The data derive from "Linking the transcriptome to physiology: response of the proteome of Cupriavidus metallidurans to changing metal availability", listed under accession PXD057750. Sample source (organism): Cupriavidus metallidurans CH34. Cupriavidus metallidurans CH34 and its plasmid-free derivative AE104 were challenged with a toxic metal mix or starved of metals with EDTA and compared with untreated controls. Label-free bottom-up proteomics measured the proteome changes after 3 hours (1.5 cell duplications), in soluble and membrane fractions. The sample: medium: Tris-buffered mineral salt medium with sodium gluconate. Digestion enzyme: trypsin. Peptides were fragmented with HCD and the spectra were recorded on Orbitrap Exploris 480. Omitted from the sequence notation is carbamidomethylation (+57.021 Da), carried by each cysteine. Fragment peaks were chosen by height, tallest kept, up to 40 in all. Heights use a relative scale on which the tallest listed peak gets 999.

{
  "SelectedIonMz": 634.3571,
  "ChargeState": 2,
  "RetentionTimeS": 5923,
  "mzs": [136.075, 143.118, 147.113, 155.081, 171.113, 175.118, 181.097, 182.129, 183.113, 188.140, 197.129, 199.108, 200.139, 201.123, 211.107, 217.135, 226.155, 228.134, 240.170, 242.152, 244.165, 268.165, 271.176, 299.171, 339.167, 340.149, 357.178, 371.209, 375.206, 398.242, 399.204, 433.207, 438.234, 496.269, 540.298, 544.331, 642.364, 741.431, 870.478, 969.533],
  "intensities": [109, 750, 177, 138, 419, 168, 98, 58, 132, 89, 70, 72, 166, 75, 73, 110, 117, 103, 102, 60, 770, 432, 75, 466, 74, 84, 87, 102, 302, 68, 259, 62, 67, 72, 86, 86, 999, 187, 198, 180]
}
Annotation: 147.113: y1 +K; 244.165: y2 +P; 375.206: y3 +M; 642.364: y6 +PGI; 741.431: y7 +V; 870.478: y8 +E; 969.533: y9 +V; 171.113: b2 +GL; 299.171: b3 +Q; 398.242: b4 +V; 226.155: y2-H2O; 540.298: y10-H2O++; 143.118: a2; 271.176: a3; 155.081: internal-PG; 197.129: internal-VP; 200.139: internal-QV-CO; 228.134: internal-QV; 242.152: internal-LQ; 268.165: internal-PGI; 339.167: internal-QVE-H2O; 357.178: internal-QVE; 399.204: internal-PGIM
Putative peptide: GLQVEVPGIMPK - 99%
PTMs: none
Formula: C57H98N14O16S
Calculated monoisotopic mass: 1266.7006 Da
Error: -0.7 ppm
Explained intensity: 80%
Backbone bonds with an ion: 8 of 11
Source protein: L-carnitine dehydratase/bile acid-inducible protein (Rmet_2125, Q1LLH2)
Residues: 344-355
Neutral mass: 1266.700 Da
Residues whose order the peaks leave open: G1-L2, P7-I9